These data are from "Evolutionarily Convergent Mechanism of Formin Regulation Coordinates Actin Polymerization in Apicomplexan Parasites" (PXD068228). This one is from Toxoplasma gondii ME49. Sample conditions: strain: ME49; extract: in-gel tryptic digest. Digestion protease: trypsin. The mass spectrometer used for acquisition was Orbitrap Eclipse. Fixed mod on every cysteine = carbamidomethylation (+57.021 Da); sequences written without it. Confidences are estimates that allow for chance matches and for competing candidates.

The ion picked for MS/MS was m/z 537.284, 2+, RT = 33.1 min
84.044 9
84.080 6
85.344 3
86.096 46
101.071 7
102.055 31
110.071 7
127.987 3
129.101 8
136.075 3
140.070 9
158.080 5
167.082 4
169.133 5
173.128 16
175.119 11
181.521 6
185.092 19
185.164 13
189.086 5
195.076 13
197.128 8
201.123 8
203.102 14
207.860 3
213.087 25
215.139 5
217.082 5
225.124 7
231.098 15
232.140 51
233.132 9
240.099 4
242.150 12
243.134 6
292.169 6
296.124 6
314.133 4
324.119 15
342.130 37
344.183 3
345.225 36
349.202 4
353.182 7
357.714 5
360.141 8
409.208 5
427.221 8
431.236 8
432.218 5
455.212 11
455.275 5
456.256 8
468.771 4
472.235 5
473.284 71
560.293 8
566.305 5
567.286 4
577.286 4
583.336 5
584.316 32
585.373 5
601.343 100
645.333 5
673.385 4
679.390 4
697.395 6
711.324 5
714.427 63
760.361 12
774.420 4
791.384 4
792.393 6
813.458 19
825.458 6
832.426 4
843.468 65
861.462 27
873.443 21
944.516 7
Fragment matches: 601.343 y5+, 473.284 y4+, 843.468 y7+, 714.427 y6+, 232.140 y2+, 86.096 immonium L/I, 342.130 b3-H2O+, 345.225 y3+, 584.316 y5-NH3+, 102.055 a1+, 213.087 b2-H2O+, 231.098 b2+, 203.102 a2+, 242.150 internal LQ, 175.119 y1+, 455.212 b4-H2O+, 84.044 immonium E-H2O, 456.256 y4-NH3+, 360.141 b3+, 101.071 immonium Q, 944.516 y8+, 225.124 internal EL-H2O, 825.458 y7-H2O+, 697.395 y6-NH3+, 243.134 internal EL, 357.714 y6++, 455.275 y4-H2O+, 215.139 internal EL-CO, 349.202 y6-NH3++, 344.183 internal TEL
Best hit: ETELQQLGR (confidence 99%)
Modified residues: none; Molecular formula: C44H76N14O17; Share of listed intensity explained: 65%; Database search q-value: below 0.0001; Protein: RNA recognition motif-containing protein (TGME49_294710, A0A125YVJ3)